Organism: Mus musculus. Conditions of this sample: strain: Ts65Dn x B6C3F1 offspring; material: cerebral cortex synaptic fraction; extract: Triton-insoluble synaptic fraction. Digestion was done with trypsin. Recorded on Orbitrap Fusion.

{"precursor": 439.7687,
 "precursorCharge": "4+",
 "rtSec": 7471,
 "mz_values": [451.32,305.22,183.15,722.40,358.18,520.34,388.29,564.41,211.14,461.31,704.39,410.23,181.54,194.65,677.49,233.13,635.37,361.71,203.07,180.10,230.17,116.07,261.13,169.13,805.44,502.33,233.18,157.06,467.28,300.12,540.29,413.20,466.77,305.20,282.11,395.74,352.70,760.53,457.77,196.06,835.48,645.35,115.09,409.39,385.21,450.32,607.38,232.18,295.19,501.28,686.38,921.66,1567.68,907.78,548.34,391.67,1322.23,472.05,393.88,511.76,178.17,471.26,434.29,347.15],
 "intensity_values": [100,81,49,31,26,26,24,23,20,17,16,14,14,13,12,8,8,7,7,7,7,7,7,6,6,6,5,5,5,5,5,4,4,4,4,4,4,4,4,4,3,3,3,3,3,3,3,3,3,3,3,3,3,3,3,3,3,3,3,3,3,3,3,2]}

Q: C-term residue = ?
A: Lysine, symbol K.

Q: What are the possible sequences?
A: SK[+304.2071]SDPIM[+15.9949]LLK[+304.2071] 99%

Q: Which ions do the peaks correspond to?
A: [(451.32, "y1"), (305.22, "cleaved tag"), (722.40, "b4"), (358.18, "int(PIM[+15.9949])"), (520.34, "b2"), (564.41, "y2"), (704.39, "b4-H2O"), (410.23, "b5++"), (677.49, "y3"), (635.37, "int(K[+304.2071]SD)"), (361.71, "b4++"), (502.33, "b2-H2O"), (300.12, "int(SDP)"), (540.29, "b7++"), (413.20, "int(SDPI)"), (466.77, "b6++"), (282.11, "int(SDP-H2O)"), (352.70, "b4-H2O++"), (760.53, "y4-CH4SO"), (457.77, "b6-H2O++"), (607.38, "b3"), (295.19, "b3-H2O++"), (471.26, "int(PIM[+15.9949]L)"), (434.29, "y1-NH3")]

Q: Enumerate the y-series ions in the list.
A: y1, y2 and y3.

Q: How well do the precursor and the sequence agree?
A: theoretical_mz=439.7688; error=-0.3 ppm.

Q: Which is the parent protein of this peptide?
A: Pyruvate dehydrogenase E1 component subunit alpha, somatic form, mitochondrial (Pdha1, P35486), residues 312 to 321.